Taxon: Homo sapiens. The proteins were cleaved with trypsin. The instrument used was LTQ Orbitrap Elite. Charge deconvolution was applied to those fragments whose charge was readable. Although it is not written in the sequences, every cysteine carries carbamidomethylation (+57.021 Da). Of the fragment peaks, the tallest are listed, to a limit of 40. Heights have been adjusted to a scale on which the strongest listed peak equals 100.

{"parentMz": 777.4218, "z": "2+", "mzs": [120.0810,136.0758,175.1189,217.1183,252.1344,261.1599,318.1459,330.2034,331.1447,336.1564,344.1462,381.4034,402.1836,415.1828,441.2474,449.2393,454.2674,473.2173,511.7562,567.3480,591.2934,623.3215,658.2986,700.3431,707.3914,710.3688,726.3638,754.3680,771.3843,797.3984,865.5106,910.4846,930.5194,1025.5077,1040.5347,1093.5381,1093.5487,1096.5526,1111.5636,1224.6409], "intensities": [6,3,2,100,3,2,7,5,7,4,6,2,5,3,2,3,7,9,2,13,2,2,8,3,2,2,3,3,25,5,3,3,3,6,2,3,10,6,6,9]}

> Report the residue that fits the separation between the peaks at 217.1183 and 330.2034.
The two peaks differ by 113.0851; this matches leucine or isoleucine (L/I), residue mass 113.0841.

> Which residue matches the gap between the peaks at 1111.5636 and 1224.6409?
It works out to 113.0773, which fits leucine or isoleucine (L/I) (residue mass 113.0841).

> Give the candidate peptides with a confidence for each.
{"AMQAAGQIPATALLPT": "99%"}

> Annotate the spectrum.
y2+ at 217.1183, y3+ at 330.2034, b3+ at 331.1447, b4+ at 402.1836, b5+ at 473.2173, b7+ at 658.2986, b8+ at 771.3843, b11+ at 1040.5347, b12+ at 1111.5636, b13+ at 1224.6409, b8-NH3+ at 754.3680, b12-H2O+ at 1093.5487, internal PATAL at 454.2674, internal PATALL at 567.3480

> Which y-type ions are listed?
y2 and y3.

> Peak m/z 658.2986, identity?
The peak at m/z 658.2986 comes from b7+, that is, the first 7 residues (AMQAAGQ), charge 1+.

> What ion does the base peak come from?
m/z 217.1183: y2+, the last 2 residues (PT), charge 1+.